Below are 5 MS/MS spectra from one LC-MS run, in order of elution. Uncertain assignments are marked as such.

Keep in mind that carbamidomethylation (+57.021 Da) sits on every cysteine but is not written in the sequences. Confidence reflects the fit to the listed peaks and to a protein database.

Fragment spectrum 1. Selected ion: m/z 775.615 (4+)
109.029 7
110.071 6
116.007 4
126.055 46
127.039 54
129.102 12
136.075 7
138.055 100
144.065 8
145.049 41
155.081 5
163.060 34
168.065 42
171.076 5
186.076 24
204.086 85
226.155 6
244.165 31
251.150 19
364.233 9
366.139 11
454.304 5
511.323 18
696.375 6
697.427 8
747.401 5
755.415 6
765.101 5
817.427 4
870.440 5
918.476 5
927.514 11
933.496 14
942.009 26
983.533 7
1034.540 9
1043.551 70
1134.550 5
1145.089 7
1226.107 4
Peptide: LHINHNN(HexNAc2Hex5)LTESVGPLPK, probability 90%
Calculated mass: 3098.4290 Da | Order not shown by the fragments: L1-H2, N4-L8, T9-E10, S11-V12, P14-L15, P16-K17
Matched peaks: 110.071 (Imm-H), 129.102 (y1-18), 138.055 (ox HexNAc fragment), 144.065 (ox HexNAc fragment), 155.081 (GP internal), 168.065 (ox HexNAc-2H2O), 186.076 (ox HexNAc-H2O), 204.086 (ox HexNAc), 226.155 (y2-18), 244.165 (y2), 251.150 (b2), 364.233 (b3), 366.139 (ox HexHexNAc), 454.304 (y4), 511.323 (y5), 697.427 (y7), 927.514 (y9), 942.009 (Y0^2), 1043.551 (Y1^2), 1145.089 (Y2^2), 1226.107 (Y3^2)

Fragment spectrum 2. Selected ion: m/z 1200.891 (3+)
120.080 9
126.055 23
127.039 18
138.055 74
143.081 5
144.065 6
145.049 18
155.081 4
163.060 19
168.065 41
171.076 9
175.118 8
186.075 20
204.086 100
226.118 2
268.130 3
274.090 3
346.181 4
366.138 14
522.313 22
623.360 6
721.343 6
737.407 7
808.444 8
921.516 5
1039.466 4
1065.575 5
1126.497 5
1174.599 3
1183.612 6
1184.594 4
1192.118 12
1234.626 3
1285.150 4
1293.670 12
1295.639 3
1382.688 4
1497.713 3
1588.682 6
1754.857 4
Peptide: unknown

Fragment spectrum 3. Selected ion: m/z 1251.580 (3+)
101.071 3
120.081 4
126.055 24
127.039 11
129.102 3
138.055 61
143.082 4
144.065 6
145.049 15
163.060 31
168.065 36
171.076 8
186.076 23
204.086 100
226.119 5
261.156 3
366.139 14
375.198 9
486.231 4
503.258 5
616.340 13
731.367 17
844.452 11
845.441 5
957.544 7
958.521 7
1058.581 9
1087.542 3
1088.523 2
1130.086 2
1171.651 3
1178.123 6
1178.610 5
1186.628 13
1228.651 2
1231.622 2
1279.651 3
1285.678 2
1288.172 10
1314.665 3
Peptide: IPQGTFSNLEN(HexNAc2Hex6)LTLLDLQNNK picked at isotope +2, probability 90%
Calculated mass: 3749.7140 Da | Order not shown by the fragments: P2-S7, N8-E10, N11-L12, L15-D16, N20-K21
Matched peaks: 101.071 (Imm-Q), 120.081 (Imm-F), 129.102 (y1-18), 138.055 (ox HexNAc fragment), 144.065 (ox HexNAc fragment), 168.065 (ox HexNAc-2H2O), 186.076 (ox HexNAc-H2O), 204.086 (ox HexNAc), 226.119 (PQ internal), 261.156 (y2), 366.139 (ox HexHexNAc), 375.198 (y3), 486.231 (y4-17), 503.258 (y4), 616.340 (y5), 731.367 (b7), 844.452 (y7), 957.544 (y8), 1058.581 (y9), 1087.542 (b10), 1130.086 (y20^2), 1186.628 (Y0^2), 1288.172 (Y1^2), 1314.665 (b12)

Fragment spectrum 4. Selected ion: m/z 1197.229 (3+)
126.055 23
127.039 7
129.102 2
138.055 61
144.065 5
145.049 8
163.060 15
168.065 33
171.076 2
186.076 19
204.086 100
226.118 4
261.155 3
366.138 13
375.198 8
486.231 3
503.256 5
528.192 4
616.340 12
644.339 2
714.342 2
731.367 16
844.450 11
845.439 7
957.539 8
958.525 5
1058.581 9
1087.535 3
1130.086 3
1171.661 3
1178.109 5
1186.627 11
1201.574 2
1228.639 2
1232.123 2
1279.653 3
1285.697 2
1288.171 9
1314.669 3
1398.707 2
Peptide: IPQGTFSNLEN(HexNAc2Hex5)LTLLDLQNNK picked at isotope +1, probability 90%
Calculated mass: 3587.6612 Da | Order not shown by the fragments: P2-F6, N8-E10, L15-D16, N20-K21
Matched peaks: 129.102 (y1-18), 138.055 (ox HexNAc fragment), 144.065 (ox HexNAc fragment), 168.065 (ox HexNAc-2H2O), 186.076 (ox HexNAc-H2O), 204.086 (ox HexNAc), 226.118 (PQ internal), 261.155 (y2), 366.138 (ox HexHexNAc), 375.198 (y3), 486.231 (y4-17), 503.256 (y4), 528.192 (ox Hex2HexNAc), 616.340 (y5), 644.339 (b6), 714.342 (b7-17), 731.367 (b7), 844.450 (y7), 957.539 (y8), 1058.581 (y9), 1087.535 (b10), 1130.086 (y20^2), 1171.661 (y10), 1186.627 (Y0^2), 1201.574 (b11), 1285.697 (y11), 1288.171 (Y1^2), 1314.669 (b12), 1398.707 (b13-17)

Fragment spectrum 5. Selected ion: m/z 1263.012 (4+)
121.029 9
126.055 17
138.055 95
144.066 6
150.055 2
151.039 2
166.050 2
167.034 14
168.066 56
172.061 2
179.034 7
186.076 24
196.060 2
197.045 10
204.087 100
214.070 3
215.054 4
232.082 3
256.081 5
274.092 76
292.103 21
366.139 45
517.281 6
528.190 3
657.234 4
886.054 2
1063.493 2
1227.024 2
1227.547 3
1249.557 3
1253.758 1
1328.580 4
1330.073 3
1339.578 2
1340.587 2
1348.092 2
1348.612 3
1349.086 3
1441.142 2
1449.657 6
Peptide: no confident match

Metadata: The sample was obtained from Homo sapiens. Label-free proteomics of human eye tissues (lens capsule, trabecular meshwork, iris) from patients with pseudoexfoliation, pseudoexfoliation glaucoma and controls. The design compares glaucoma with pseudoexfoliation and with controls to find protein markers. Experimental condition: clinical group: pseudoexfoliation glaucoma. Cleaved with trypsin. Instrument = Q Exactive; fragmentation = HCD.